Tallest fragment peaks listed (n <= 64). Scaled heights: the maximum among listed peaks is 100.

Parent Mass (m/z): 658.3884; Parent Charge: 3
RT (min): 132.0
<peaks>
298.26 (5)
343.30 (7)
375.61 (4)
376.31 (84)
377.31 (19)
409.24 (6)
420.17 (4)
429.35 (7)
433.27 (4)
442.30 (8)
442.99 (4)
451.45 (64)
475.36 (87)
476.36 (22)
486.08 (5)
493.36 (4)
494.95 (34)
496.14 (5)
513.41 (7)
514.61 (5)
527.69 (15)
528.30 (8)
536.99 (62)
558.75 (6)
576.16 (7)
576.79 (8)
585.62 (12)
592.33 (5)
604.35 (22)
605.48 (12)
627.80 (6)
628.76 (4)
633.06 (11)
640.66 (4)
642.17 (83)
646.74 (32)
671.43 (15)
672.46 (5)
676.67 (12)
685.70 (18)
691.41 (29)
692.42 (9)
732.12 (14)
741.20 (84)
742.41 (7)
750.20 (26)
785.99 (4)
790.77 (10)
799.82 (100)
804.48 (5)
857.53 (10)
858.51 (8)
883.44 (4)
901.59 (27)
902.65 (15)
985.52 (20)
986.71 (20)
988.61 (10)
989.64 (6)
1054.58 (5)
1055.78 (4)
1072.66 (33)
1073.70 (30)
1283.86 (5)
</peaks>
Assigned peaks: y1 +K(+229.16) = 376.31 | y2 +V = 475.36 | y3 +E = 604.35 | y4 +S = 691.41 | y5 +L = 804.48 | y6 +P = 901.59 | y6(2+) = 451.45 | y7 +S = 988.61 | y7(2+) = 494.95 | y8(2+) +Q = 558.75 | b1 +(+229.16)-I = 343.30 | b3 +GL = 513.41 | b5 +GT = 671.43 | b6 +W = 857.53 | b7 +Q = 985.52 | b7(2+) = 493.36 | b8 +S = 1072.66 | b8(2+) = 536.99 | b9(2+) +P = 585.62 | b10(2+) +L = 642.17 | b11(2+) +S = 685.70 | b12(2+) +E = 750.20 | b13(2+) +V = 799.82 | b8-18 = 1054.58 | b10-18(2+) = 633.06 | b11-18(2+) = 676.67 | b12-18(2+) = 741.20 | b8-18(2+) or b8-17(2+) = 528.30 | b9-18(2+) or b9-17(2+) = 576.79 | y1+i = 377.31 | y2+i = 476.36 | b5+i = 672.46 | y4+i = 692.42 | y6+i = 902.65 | y7+i = 989.64 | b8-18+i = 1055.78
Proposed sequence: (+229.16)-IGLGTWQSPLSEVK(+229.16)
How sure: 99%
Chemical formula: C85[13C]8H151N19[15N]2O25
Precursor error: +1.8 ppm
Explained intensity: 80%
Bond coverage: 11 of 13
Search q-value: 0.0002
Protein match: Aldose reductase A (PAPYR_6365, A0ABQ8UHV1)
Position in protein: 16-29
Observed mass: 1972.143 Da

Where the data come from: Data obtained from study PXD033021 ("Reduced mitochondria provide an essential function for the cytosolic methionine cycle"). Source species: Paratrimastix pyriformis. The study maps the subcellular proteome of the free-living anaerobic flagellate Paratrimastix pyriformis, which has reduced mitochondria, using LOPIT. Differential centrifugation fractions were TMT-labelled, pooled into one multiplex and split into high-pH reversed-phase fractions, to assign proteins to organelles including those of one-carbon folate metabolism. The sample: material: cells; tmt channels: differential centrifugation subcellular fractions (LOPIT). Digest: trypsin. The spectra come from Orbitrap Fusion, and fragmentation was by CID. Expect fragment mass errors of up to 0.5 m/z.